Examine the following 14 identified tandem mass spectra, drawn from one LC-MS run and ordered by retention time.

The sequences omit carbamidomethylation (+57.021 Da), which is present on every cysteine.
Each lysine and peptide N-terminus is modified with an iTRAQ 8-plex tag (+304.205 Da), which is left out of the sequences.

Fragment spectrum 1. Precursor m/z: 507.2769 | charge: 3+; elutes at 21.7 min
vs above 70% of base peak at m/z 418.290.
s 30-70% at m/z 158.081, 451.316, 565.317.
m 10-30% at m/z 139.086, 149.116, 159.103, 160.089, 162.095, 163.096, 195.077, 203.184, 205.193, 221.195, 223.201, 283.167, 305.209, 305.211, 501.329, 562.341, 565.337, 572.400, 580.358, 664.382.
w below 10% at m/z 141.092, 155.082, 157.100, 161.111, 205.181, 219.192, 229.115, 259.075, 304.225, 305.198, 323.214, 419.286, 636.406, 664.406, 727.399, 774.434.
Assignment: LM[Oxidation]VEM[Oxidation]EK
Probability: 99%
Not ruled out: -
Assigned peaks:
- whole tag, 305.211
- b1, 418.290
- y1, 451.316
- y2-H2O, 562.341
- b2, 565.337
- y2, 580.358
- a3, 636.406
- b3, 664.406
- y3, 727.399

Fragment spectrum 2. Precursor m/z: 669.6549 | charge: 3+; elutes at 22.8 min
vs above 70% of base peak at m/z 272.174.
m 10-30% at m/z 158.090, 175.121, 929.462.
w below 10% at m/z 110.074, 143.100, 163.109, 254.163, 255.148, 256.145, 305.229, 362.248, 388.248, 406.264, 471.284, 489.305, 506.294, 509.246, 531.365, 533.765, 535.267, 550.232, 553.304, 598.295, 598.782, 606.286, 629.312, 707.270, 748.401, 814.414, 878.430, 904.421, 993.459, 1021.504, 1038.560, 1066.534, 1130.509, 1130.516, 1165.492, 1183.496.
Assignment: TM[Oxidation]PGGNDHEIFTDPR
Probability: 99%
Not ruled out: -
Assigned peaks:
- imm. H, 110.074
- y1-NH3, 158.090
- y1, 175.121
- y2-H2O, 254.163
- y2-NH3, 255.148
- y2, 272.174
- b1, 406.264
- b2, 553.304
- y6, 748.401
- b6, 878.430
- b7-CH4SO, 929.462
- b7, 993.459
- b8-CH4SO, 1066.534
- b8, 1130.516

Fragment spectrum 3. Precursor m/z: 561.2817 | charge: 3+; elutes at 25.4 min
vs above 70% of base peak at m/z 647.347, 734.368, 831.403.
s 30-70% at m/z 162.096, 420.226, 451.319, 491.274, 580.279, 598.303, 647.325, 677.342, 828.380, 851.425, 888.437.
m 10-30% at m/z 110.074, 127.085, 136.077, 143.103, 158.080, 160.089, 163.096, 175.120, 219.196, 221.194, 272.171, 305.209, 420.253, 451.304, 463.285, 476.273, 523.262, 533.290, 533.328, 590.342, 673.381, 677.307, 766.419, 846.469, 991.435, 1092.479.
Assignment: GGGGNFGPGPGSNFR
Probability: 99%
Not ruled out: -
Assigned peaks:
- y1, 175.120
- b3, 476.273
- y4, 523.262
- b4, 533.290
- y5, 580.279
- b5, 647.347
- y6, 677.342
- y7, 734.368
- y8, 831.403
- b7, 851.425
- y9, 888.437

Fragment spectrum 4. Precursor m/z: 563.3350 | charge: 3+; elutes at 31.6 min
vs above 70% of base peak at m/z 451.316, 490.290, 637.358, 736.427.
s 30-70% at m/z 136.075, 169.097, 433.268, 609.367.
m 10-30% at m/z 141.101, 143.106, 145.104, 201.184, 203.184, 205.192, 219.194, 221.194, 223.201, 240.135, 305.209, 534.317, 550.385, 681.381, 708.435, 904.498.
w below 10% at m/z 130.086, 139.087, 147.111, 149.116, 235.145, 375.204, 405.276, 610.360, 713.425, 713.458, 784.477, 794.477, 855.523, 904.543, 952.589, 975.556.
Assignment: QGFVPAAYVK
Probability: 99%
Not ruled out: -
Assigned peaks:
- imm. Y, 136.075
- internal-PA-CO, 141.101
- internal-PA, 169.097
- internal-PAA, 240.135
- whole tag, 305.209
- a1, 405.276
- b1, 433.268
- y1, 451.316
- b2, 490.290
- y2, 550.385
- a3, 609.367
- b3, 637.358
- a4, 708.435
- y3, 713.458
- b4, 736.427
- y4, 784.477
- y5, 855.523
- y6, 952.589
- b7, 975.556

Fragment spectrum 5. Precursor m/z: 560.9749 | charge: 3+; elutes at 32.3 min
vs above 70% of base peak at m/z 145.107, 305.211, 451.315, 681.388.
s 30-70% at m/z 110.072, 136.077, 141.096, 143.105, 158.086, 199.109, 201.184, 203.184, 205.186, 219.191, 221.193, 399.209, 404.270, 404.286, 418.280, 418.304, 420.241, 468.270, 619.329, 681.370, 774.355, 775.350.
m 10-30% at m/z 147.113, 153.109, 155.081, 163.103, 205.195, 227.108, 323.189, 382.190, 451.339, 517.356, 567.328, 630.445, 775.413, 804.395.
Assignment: YVNILPYDHSR
Probability: 90%
Not ruled out: -
Assigned peaks:
- imm. H, 110.072
- imm. Y, 136.077
- whole tag, 305.211
- y3-NH3, 382.190
- y3, 399.209
- b1, 468.270
- b3, 681.388
- y6, 774.355

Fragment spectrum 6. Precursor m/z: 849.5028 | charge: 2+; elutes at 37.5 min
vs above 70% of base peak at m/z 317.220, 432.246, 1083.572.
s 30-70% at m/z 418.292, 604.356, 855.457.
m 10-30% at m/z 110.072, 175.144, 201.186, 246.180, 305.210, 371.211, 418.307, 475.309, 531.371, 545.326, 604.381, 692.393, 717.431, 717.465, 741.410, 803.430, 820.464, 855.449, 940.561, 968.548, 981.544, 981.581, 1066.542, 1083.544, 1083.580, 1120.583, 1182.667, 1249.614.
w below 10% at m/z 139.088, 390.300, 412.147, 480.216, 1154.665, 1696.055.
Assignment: LLADPTGAFGK
Probability: 90%
Not ruled out: -
Assigned peaks:
- whole tag, 305.210
- a1, 390.300
- b1, 418.292
- b2, 531.371
- b4, 717.431
- y7, 981.581

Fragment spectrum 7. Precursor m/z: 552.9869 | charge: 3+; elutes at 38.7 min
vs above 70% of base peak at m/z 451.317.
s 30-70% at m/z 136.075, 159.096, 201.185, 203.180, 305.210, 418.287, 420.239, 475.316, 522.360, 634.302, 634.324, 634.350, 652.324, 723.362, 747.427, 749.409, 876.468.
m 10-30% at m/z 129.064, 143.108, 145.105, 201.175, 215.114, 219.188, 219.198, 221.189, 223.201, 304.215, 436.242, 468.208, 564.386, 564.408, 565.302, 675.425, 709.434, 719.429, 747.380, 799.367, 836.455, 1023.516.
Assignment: MESALEQLK
Probability: 99%
Not ruled out: -
Assigned peaks:
- y1, 451.317
- y2, 564.408
- b2, 565.302
- b3-H2O, 634.324
- b3, 652.324
- y3-NH3, 675.425
- b4, 723.362
- b5, 836.455

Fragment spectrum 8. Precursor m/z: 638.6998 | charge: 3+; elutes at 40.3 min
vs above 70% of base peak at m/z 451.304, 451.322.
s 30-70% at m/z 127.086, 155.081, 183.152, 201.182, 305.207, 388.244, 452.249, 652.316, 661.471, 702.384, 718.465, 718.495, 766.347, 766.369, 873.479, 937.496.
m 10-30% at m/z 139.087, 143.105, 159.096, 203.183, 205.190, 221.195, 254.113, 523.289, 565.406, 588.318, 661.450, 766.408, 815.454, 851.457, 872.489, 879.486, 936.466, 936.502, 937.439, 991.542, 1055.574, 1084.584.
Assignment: M[Oxidation]AENLGFLGPLK
Probability: 99%
Not ruled out: -
Assigned peaks:
- y1, 451.322
- b1, 452.249
- b2, 523.289
- b3, 652.316
- y3, 661.450
- y4, 718.465
- b4, 766.369
- b5-CH4SO, 815.454
- b6, 936.466

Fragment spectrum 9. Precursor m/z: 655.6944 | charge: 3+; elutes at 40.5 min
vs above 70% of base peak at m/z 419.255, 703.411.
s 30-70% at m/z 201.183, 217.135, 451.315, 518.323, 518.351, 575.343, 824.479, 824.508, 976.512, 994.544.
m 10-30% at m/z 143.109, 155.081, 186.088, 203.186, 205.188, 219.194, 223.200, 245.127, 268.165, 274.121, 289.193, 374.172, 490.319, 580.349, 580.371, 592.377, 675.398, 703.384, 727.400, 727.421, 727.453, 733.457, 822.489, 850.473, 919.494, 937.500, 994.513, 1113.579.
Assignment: NVGQFSGFPFEK
Probability: 99%
Not ruled out: -
Assigned peaks:
- internal-GQ, 186.088
- internal-FP-CO, 217.135
- internal-FP, 245.127
- internal-PFE, 374.172
- b1, 419.255
- y1, 451.315
- b2, 518.323
- b3, 575.343
- y2, 580.371
- b4, 703.411
- y3, 727.421
- y4, 824.479
- b5, 850.473
- b6-H2O, 919.494
- b6, 937.500
- b7-H2O, 976.512
- b7, 994.513

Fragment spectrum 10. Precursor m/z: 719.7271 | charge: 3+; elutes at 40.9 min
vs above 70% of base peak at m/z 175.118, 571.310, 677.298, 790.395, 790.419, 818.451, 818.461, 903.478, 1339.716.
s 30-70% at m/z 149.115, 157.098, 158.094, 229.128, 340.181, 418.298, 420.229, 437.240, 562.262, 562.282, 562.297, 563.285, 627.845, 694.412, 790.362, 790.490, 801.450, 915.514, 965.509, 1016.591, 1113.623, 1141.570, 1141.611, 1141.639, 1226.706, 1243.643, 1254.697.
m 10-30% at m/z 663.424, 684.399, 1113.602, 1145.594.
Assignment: DRLEPPELILDANMAR
Probability: 99%
Not ruled out: -
Assigned peaks:
- y1-NH3, 158.094
- y1, 175.118
- y2-NH3, 229.128
- internal-LEPP, 437.240
- y5, 562.282
- b7-H2O²⁺, 562.297
- b7²⁺, 571.310
- b8²⁺, 627.845
- y6, 677.298
- b9²⁺, 684.399
- y7, 790.395
- b4-NH3, 801.450
- b4, 818.461
- y8, 903.478
- b5, 915.514
- a7, 1113.623
- b7, 1141.611
- y10, 1145.594
- a8, 1226.706
- b8, 1254.697
- y12, 1339.716

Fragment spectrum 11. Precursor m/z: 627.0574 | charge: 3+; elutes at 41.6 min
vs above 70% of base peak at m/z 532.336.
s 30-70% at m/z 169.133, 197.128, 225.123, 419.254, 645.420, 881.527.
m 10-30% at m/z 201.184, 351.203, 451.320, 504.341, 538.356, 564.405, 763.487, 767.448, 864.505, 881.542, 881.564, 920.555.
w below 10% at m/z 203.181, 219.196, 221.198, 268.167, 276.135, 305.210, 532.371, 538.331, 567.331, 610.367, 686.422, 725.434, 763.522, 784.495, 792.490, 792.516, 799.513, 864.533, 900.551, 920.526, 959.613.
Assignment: NLLFQPVAQLK
Probability: 99%
Not ruled out: -
Assigned peaks:
- internal-PV-CO, 169.133
- internal-PV, 197.128
- internal-PVA, 268.167
- internal-FQ, 276.135
- whole tag, 305.210
- b1, 419.254
- y1, 451.320
- a2, 504.341
- b2, 532.336
- y2, 564.405
- b3, 645.420
- y4, 763.487
- b4, 792.490
- b5, 920.555
- y6, 959.613

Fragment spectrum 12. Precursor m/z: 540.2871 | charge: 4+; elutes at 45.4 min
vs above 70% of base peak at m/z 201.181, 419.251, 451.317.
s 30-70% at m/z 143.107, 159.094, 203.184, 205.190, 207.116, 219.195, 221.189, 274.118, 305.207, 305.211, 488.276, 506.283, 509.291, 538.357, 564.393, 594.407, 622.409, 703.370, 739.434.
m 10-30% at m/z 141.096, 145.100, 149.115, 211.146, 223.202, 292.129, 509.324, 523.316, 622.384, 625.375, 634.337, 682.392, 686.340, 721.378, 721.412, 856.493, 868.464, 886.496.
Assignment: NSQSFFSGLFGGSSK
Probability: 99%
Not ruled out: -
Assigned peaks:
- internal-FSG-H2O, 274.118
- internal-FSG, 292.129
- whole tag, 305.211
- b1, 419.251
- y1, 451.317
- b2-H2O, 488.276
- b2, 506.283
- y2, 538.357
- y3, 625.375
- b3, 634.337
- y4, 682.392
- b4-H2O, 703.370
- b4, 721.378
- y5-H2O, 721.412
- y5, 739.434
- b5, 868.464
- y6, 886.496

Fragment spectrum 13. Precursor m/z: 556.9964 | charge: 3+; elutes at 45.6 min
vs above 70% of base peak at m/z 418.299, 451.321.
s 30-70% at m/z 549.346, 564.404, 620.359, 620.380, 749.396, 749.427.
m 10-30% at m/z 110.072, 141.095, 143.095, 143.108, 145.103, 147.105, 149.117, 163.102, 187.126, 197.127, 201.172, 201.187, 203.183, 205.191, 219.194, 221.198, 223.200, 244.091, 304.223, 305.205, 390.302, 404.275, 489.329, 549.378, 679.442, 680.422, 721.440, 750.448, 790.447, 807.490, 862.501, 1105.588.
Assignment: LMAEIQDLK
Probability: 99%
Not ruled out: -
Assigned peaks:
- a1, 390.302
- b1, 418.299
- y1, 451.321
- b2, 549.346
- y2, 564.404
- b3, 620.380
- y3, 679.442
- b4, 749.427
- y4-NH3, 790.447
- y4, 807.490
- b5, 862.501
- b7, 1105.588

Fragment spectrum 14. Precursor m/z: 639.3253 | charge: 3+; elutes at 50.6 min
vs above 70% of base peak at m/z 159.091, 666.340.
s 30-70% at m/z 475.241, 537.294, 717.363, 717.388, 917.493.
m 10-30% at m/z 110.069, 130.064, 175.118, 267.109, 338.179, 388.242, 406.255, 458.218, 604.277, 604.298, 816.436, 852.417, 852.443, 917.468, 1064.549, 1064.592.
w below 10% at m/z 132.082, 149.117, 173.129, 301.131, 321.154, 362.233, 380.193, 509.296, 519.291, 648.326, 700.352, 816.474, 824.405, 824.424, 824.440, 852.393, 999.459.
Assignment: TMEWFTVLEHYR
Probability: 99%
Not ruled out: -
Assigned peaks:
- imm. H, 110.069
- imm. W, 159.091
- y1, 175.118
- internal-EH, 267.109
- y2-NH3, 321.154
- y2, 338.179
- internal-LEH, 380.193
- b1, 406.255
- y3-NH3, 458.218
- y3, 475.241
- a2, 509.296
- b2-H2O, 519.291
- b2, 537.294
- y4, 604.277
- b3-H2O, 648.326
- b3, 666.340
- y5-NH3, 700.352
- y5, 717.363
- y6, 816.436
- a4, 824.424
- b4, 852.417
- y7, 917.493
- y8, 1064.549

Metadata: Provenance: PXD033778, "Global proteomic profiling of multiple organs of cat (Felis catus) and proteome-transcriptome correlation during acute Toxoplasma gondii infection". The sample was obtained from Felis catus. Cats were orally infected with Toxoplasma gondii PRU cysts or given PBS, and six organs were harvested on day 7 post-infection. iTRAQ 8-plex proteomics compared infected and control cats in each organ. The sample: time: 7 days post-infection. Proteolysis was carried out with trypsin. The mass spectrometer used for acquisition was TripleTOF 5600.